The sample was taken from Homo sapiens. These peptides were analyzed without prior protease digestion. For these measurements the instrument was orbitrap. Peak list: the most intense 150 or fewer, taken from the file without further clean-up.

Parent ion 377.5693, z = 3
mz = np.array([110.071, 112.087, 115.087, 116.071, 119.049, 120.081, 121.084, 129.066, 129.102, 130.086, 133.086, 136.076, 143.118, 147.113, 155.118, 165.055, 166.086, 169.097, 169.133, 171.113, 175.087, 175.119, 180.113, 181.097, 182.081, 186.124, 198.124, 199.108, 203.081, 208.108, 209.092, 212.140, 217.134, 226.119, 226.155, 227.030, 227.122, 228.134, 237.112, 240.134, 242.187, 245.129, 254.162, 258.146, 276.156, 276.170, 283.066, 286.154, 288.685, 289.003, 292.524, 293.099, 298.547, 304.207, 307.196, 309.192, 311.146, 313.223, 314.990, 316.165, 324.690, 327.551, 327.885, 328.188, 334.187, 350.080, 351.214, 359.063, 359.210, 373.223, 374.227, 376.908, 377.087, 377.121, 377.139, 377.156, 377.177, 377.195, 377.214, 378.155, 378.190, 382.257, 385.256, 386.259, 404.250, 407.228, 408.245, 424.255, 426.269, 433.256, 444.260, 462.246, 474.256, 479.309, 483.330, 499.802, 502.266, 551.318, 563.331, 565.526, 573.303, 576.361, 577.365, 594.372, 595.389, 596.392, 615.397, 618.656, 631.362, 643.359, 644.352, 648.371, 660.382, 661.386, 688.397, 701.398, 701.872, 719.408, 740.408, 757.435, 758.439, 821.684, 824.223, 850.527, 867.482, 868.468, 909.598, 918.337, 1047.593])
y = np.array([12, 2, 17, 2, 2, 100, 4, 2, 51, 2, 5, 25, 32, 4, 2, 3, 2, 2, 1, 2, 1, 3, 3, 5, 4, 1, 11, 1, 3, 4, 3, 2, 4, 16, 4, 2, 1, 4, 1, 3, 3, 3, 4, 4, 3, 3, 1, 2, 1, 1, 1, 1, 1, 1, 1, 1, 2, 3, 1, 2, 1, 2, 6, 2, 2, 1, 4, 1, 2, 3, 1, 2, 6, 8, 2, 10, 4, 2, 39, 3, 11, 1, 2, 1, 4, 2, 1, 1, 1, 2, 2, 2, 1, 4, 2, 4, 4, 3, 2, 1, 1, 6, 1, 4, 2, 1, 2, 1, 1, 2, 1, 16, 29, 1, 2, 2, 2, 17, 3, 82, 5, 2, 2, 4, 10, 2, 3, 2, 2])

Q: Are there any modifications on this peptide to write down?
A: The answer is no.

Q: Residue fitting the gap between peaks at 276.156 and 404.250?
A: gap=128.094; residue=lysine (K); residue mass=128.095

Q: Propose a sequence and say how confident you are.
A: {"GILKAPFKEK": 0.99}

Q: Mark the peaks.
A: y1 (147.113), y2 (276.156), y3 (404.250), y4 (551.318), y5 (648.371), y5^2 (324.690), y6 (719.408), y7^2 (424.255), b2 (171.113), b5 (483.330), y1-18 (129.102), y1-17 (130.086), y2-18 (258.146), y6-18 (701.398), a2 (143.118), int LKA (313.223), int APF (316.165), int PFK (373.223), int KAPF (444.260), int PFKE (502.266), imm F (120.081), imm F+i (121.084), int PFK+i (374.227)

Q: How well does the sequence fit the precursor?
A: From the calculated m/z, 377.5693, an error of +0.1 ppm follows.

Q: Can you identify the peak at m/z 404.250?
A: m/z: 404.250 | Ion: y3 | Description: the last 3 residues (KEK), charge 1+